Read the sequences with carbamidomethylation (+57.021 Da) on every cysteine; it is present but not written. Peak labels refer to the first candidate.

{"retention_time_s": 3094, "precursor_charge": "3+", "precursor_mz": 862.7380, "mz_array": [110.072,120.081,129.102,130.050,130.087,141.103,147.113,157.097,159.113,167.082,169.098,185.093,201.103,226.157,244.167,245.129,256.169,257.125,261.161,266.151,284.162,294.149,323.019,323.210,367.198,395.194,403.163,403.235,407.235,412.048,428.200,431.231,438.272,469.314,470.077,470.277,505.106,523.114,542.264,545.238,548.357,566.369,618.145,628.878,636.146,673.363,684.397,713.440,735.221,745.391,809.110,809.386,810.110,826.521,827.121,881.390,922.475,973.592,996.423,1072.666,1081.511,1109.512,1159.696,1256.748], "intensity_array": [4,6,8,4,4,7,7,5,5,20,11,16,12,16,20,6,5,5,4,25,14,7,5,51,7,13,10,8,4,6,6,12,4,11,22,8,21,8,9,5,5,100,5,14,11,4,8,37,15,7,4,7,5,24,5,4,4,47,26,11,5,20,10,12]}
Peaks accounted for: 147.113 (y1), 294.149 (y2), 407.235 (y3), 809.386 (y6), 922.475 (y7), 403.163 (b3), 545.238 (b5), 881.390 (b8), 996.423 (b9), 1109.512 (b10), 129.102 (y1-H2O), 130.087 (y1-NH3), 745.391 (y6-CH4SO), 1081.511 (a10), 110.072 (imm(H))
Proposed peptides:
1. [-17.0265]-QYQAAAHQDIPAMQQLSEWLM[+15.9949]K 90%
Precursor error: -4.7 ppm | Share of listed intensity explained: 15% | Backbone bonds with an ion: 10 of 21 | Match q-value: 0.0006 | From protein: Acyl-CoA dehydrogenase family member 11 (ACAD11, Q709F0) | Measured neutral mass: 2585.192 Da | Residues the ladder does not order: Q1-Q3, A6-Q8, P11-Q15, S17-W19

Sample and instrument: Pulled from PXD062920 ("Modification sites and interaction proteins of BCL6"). Source organism: Homo sapiens. The proteins were cleaved with trypsin. Which instrument and fragmentation? Orbitrap Fusion Lumos and HCD.